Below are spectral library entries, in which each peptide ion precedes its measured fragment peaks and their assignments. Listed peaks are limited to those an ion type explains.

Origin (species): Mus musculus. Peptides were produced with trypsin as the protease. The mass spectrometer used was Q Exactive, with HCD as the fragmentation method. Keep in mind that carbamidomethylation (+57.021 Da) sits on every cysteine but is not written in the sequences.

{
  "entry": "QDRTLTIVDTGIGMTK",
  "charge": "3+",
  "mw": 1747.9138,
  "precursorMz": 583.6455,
  "mz": [129.102, 130.086, 147.113, 228.134, 248.160, 349.679, 405.719, 436.225, 549.310, 606.327, 614.330, 697.362, 698.349, 707.376, 715.373, 804.406, 822.405, 828.454, 921.463],
  "intensity": [388, 249, 343, 461, 257, 163, 227, 375, 257, 500, 306, 404, 272, 563, 743, 234, 935, 1000, 277],
  "ion": ["y1-H2O", "y1-NH3", "y1", "internal-GIG", "y2", "b6-NH3^2+", "b7-H2O^2+", "y4", "y5", "y6", "b5", "b6-H2O", "b6-NH3", "y7", "b6", "y8-H2O", "y8", "b7", "y9"]
}
ID confidence: 0.99